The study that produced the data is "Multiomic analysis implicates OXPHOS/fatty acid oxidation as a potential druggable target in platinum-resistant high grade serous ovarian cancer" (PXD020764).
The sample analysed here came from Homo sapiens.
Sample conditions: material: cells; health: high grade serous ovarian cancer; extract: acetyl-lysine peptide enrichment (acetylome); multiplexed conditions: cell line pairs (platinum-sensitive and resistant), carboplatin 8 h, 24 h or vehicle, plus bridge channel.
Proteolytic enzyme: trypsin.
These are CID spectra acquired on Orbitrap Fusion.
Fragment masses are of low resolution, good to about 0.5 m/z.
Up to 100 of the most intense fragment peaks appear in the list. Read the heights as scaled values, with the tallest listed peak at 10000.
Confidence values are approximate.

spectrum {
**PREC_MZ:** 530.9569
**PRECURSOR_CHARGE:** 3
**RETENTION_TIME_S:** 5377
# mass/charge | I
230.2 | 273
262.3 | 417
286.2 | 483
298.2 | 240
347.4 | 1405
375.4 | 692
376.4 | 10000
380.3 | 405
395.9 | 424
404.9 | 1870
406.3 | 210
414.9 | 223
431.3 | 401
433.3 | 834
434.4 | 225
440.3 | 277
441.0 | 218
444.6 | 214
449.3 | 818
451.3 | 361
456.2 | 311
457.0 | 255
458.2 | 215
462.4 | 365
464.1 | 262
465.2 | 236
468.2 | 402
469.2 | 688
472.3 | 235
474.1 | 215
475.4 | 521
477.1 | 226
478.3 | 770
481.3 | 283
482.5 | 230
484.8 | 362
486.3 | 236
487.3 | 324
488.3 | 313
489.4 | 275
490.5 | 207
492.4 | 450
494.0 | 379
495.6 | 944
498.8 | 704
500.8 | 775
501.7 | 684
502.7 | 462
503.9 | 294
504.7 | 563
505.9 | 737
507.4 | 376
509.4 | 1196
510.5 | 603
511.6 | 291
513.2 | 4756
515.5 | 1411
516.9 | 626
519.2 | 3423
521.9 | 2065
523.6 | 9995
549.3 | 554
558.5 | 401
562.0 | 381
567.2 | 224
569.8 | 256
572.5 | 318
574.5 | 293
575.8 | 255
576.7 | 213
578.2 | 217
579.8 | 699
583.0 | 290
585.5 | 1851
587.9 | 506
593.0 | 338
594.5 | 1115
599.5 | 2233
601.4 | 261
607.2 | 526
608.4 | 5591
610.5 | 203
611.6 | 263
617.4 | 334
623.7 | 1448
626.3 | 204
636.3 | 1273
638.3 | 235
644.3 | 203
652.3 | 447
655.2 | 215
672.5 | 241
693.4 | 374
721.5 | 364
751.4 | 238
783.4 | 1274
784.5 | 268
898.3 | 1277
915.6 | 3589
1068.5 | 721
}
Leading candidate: (+229.16)-DFGSFDK(+42.01)FK(+229.16) [0.99]
Mods: a TMT 6/10/11-plex tag on the N-terminus, acetylation on K7 and a TMT 6/10/11-plex tag on K9 | Elemental formula: C70[13C]8H113N13[15N]2O20 | Precursor error: -0.4 ppm | Matched intensity: 46% | Backbone bonds with an ion: 7 of 8 | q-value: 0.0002 | Source protein: Superoxide dismutase [Mn], mitochondrial (SOD2, P04179) | Protein's organism: Homo sapiens | Order not shown by the fragments: F2-G3
Peaks accounted for:
y3++	347.4
y1	376.4
y4++	404.9
y6++	521.9
y2	523.6
b3	549.3
b8-H2O++	599.5
b8++	608.4
y8++	623.7
b4	636.3
y3	693.4
b5	783.4
b5 isotope	784.5
b6	898.3
b7	1068.5